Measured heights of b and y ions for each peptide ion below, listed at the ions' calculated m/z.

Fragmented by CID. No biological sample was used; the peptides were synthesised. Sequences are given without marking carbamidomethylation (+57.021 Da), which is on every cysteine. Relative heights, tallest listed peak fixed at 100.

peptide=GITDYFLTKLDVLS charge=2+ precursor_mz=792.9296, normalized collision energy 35
683.866 <100> b12++
1366.725 <72> b12
740.408 <32> b13++
1267.657 <29> b11
911.451 <20> b8
810.403 <17> b7
1152.630 <17> b10
888.540 <15> y8
1035.609 <15> y9
1039.546 <15> b9
697.319 <14> b6
775.456 <14> y7
550.251 <7> b5
546.313 <4> y5
599.840 <3> y10++
1198.672 <3> y10
318.202 <2> y3
576.819 <1> b10++
764.419 <1> y13++
1313.699 <1> y11

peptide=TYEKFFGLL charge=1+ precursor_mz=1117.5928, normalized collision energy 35
986.498 <100> b8
816.393 <29> b6
669.324 <19> b5
873.414 <13> b7
724.439 <8> y6
853.482 <8> y7
394.161 <6> b3
522.256 <6> b4
596.344 <3> y5
1016.545 <2> y8

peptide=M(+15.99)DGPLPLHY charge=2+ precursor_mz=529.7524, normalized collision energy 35
319.140 <100> y2
739.414 <79> y6
796.435 <69> y7
263.070 <64> b2
320.091 <46> b3
740.365 <39> b7
439.215 <38> b8++
432.224 <15> y3
398.721 <10> y7++
877.424 <8> b8
182.081 <7> y1
642.361 <7> y5
911.462 <7> y8
370.211 <5> y6++
417.144 <4> b4
627.281 <2> b6
456.235 <1> y8++

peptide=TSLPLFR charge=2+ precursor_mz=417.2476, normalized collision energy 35
532.324 <100> y4
645.408 <31> y5
323.208 <29> y5++
189.087 <13> b2
302.171 <13> b3
399.224 <8> b4
175.119 <7> y1
266.666 <5> y4++
322.187 <3> y2
435.271 <2> y3
512.308 <2> b5
732.440 <2> y6
366.724 <1> y6++
659.376 <1> b6

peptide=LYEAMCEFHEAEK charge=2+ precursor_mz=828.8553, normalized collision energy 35
1049.436 <100> y8
1180.476 <64> y9
1181.475 <61> b9
691.281 <57> b11++
772.313 <50> y12++
613.294 <45> y5
1251.513 <45> y10
760.362 <36> y6
1380.556 <34> y11
626.260 <30> y10++
889.405 <30> y7
1381.555 <30> b11
476.235 <27> y4
1510.598 <27> b12
1310.518 <20> b10
755.802 <18> b12++
277.155 <16> b2
477.234 <16> b4
768.305 <16> b6
347.193 <14> y3
525.221 <14> y8++
590.742 <14> y9++
1044.417 <14> b8
608.275 <11> b5
380.685 <9> y6++
406.197 <9> b3
276.155 <7> y2
445.206 <7> y7++
591.241 <7> b9++
655.763 <7> b10++
897.348 <5> b7

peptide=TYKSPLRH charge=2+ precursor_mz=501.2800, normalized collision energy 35
609.347 <100> y5
522.315 <64> y4
369.224 <60> y6++
480.245 <45> b4
737.442 <31> y6
846.483 <27> b7
156.077 <20> y1
393.213 <20> b3
423.745 <20> b7++
450.756 <17> y7++
265.118 <12> b2
425.262 <5> y3
312.178 <2> y2
577.298 <2> b5
240.626 <1> b4++

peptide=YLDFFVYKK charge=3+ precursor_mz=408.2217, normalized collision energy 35
473.755 <100> y7++
530.297 <61> y8++
277.155 <15> b2
416.242 <10> y6++
438.271 <8> y3
537.340 <6> y4
684.408 <4> y5
686.318 <4> b5
392.182 <3> b3
538.776 <3> b8++
539.250 <3> b4
147.113 <2> y1
269.173 <2> y4++

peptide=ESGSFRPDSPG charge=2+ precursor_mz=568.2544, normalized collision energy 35
472.204 <100> y5
628.305 <97> y6
963.417 <64> b9
775.373 <39> y7
173.092 <33> y2
530.738 <30> b10++
664.305 <24> b6
260.124 <21> y3
460.217 <21> y9++
919.427 <21> y9
508.204 <18> b5
503.733 <12> y10++
876.385 <12> b8
217.082 <6> b2
375.151 <6> y4
438.696 <6> b8++